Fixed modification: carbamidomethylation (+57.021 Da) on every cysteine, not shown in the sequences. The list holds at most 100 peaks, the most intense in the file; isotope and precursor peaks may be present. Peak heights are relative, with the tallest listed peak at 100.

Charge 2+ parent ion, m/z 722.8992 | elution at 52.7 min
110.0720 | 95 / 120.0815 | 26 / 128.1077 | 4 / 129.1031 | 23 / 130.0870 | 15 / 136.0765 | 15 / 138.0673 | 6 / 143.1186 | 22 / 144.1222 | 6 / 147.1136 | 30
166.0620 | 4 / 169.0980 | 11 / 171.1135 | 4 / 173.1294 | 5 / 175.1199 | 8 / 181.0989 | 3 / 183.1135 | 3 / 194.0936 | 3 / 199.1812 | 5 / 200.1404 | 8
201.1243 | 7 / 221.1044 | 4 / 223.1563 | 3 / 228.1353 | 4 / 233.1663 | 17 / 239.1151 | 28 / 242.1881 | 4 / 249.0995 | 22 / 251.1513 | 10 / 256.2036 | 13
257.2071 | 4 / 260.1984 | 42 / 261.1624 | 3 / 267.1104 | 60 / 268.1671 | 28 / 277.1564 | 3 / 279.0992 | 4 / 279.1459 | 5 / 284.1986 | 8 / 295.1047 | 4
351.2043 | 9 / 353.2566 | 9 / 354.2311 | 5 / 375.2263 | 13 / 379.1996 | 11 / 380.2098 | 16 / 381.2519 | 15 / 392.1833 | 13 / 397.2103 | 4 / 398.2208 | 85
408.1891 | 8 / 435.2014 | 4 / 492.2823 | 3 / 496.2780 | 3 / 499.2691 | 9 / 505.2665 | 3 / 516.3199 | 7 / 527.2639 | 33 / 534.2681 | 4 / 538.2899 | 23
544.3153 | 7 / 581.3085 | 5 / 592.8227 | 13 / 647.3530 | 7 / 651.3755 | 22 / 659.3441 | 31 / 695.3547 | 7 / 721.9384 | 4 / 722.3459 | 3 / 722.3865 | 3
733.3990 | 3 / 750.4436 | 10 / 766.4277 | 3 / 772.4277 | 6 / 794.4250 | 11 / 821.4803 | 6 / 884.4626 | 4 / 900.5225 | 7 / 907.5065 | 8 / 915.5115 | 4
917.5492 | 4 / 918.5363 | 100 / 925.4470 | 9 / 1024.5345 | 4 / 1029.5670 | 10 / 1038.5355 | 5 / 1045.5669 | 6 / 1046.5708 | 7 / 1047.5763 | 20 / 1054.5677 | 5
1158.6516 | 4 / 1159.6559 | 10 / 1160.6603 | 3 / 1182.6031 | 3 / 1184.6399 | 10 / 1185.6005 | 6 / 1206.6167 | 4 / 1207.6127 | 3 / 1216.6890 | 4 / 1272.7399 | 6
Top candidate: FLHEPAVLYN(deam)LK (high, 99%)
Modifications: deamidation on N10; Elemental formula: C70H105N15O18; Monoisotopic mass: 1443.7762 Da; Error: +5.3 ppm; Matched intensity: 78%; Cleavages seen: 10 of 11; Species: Homo sapiens; Order taken from the database: F1-L2
Fragment ions: [(147.1136, "y1"), (260.1984, "y2"), (375.2263, "y3"), (538.2899, "y4"), (651.3755, "y5"), (750.4436, "y6"), (821.4803, "y7"), (918.5363, "y8"), (1047.5763, "y9"), (1184.6399, "y10"), (592.8227, "y10 2+"), (261.1624, "b2"), (398.2208, "b3"), (527.2639, "b4"), (695.3547, "b6"), (794.4250, "b7"), (907.5065, "b8"), (1185.6005, "b10"), (129.1031, "y1-H2O"), (130.0870, "y1-NH3"), (242.1881, "y2-H2O"), (1029.5670, "y9-H2O"), (380.2098, "b3-H2O"), (233.1663, "a2"), (499.2691, "a4"), (766.4277, "a7"), (143.1186, "internal-AV-CO"), (169.0980, "internal-PA"), (171.1135, "internal-AV"), (223.1563, "internal-LH-CO"), (239.1151, "internal-HE-CO"), (249.0995, "internal-HE-H2O"), (251.1513, "internal-LH"), (267.1104, "internal-HE"), (268.1671, "internal-PAV"), (277.1564, "internal-LY"), (279.0992, "internal-YN(deam)"), (284.1986, "internal-AVL"), (381.2519, "internal-PAVL"), (392.1833, "internal-LYN(deam)"), (397.2103, "internal-EPAV"), (435.2014, "internal-HEPA"), (505.2665, "internal-LYN(deam)L"), (544.3153, "internal-PAVLY"), (659.3441, "internal-PAVLYN(deam)"), (110.0720, "immonium H"), (120.0815, "immonium F"), (136.0765, "immonium Y"), (144.1222, "internal-AV-CO M+1")]

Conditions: Source organism: Homo sapiens. Experimental condition: clinical group: histologically normal; time: adult; material: heart; extract: basic reversed-phase peptide fractionation; method: basic reversed-phase fractionation, LTQ Orbitrap Velos; fraction: 16. MS2 fragmentation method: HCD.